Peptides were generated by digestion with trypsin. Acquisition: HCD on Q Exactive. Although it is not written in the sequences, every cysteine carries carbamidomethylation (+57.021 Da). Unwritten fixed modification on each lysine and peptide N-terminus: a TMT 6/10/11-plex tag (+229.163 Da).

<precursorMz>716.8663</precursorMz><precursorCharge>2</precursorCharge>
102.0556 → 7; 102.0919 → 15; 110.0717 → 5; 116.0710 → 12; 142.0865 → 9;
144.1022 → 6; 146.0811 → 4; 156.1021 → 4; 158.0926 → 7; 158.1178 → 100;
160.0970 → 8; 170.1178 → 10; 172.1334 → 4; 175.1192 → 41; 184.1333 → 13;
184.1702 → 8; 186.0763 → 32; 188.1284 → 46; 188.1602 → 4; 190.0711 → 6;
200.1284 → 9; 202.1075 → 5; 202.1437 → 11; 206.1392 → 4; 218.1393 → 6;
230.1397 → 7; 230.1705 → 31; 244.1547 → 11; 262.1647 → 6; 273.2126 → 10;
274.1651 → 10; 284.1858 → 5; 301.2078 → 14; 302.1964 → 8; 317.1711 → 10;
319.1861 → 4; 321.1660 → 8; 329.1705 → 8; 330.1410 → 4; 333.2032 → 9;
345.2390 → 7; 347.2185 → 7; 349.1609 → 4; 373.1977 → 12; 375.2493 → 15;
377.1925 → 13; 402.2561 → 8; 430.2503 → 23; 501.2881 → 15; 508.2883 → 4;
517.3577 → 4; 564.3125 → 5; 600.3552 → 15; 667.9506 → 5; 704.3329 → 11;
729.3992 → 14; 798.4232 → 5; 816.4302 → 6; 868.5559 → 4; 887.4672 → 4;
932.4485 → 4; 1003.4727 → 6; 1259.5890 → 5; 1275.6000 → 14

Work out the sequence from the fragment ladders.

The neutral mass calculated from the precursor m/z 716.8663 and charge 2+ is 1431.718 Da.

y series, C-terminal end first, starting from the mass of water plus a proton (19.018):
y1 175.1192: +156.1014 = R
y 704.3329: +529.2137 = a gap, left open
y 932.4485: +228.1156 = a gap consistent with D + L/I, or E + V
y 1003.4727: +71.0242 = A
Last y ion to whole peptide (MH+): 429.25 = a gap consistent with A + E, after taking off the terminal +229.16

b ladder (N-terminus first), start = proton (1.007):
b1 301.2078: +300.2005 = A with the terminal +229.16
b2 430.2503: +129.0425 = E
b3 501.2881: +71.0378 = A
b4 600.3552: +99.0671 = V
b5 729.3992: +129.0440 = E
b6 816.4302: +87.0310 = S
b7 887.4672: +71.0370 = A

b 887.4672 plus y 175.1192 differs from the neutral mass plus two protons by 371.15 = a gap, left open

What the steps support is AEAVESA(371.15 Da)R; they leave the rest open.

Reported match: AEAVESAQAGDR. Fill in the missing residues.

QAGD weighs 371.144, for the gap of 371.15.
Its calculated mass is 1431.716 Da, and the precursor gives 1431.718.

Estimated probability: 99%
Interpreted peaks:
102.0556	imm E
158.0926	y1-NH3
175.1192	y1
230.1705	tag ion
273.2126	a1
301.2078	b1
330.1410	y3-NH3
402.2561	a2
430.2503	b2
501.2881	b3
600.3552	b4
704.3329	y7
729.3992	b5
798.4232	b6-H2O
816.4302	b6
887.4672	b7
932.4485	y9
1003.4727	y10